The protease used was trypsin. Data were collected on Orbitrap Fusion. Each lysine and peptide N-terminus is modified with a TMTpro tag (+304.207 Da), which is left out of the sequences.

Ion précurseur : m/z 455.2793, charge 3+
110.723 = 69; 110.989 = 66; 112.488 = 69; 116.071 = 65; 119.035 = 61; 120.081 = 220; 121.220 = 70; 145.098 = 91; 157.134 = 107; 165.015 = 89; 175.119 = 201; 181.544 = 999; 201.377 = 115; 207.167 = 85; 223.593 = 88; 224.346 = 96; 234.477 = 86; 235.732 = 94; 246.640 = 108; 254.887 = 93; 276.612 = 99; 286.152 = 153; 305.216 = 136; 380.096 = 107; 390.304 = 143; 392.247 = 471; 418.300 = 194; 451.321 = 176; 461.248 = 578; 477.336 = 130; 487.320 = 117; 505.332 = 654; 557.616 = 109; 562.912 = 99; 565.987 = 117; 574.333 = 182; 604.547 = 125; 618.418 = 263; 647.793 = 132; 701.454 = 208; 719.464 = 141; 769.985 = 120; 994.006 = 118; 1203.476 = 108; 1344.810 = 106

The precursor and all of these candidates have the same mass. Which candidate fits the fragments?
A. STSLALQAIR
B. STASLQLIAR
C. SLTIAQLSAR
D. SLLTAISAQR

Option: D; peptide: SLLTAISAQR.

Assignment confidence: 0.99
Matched peaks:
| m/z | ion |
|---|---|
| 175.119 | y1 |
| 286.152 | y2-NH3 |
| 305.216 | whole tag |
| 392.247 | b1 |
| 461.248 | y4 |
| 477.336 | a2 |
| 487.320 | b2-H2O |
| 505.332 | b2 |
| 574.333 | y5 |
| 618.418 | b3 |
| 701.454 | b4-H2O |
| 719.464 | b4 |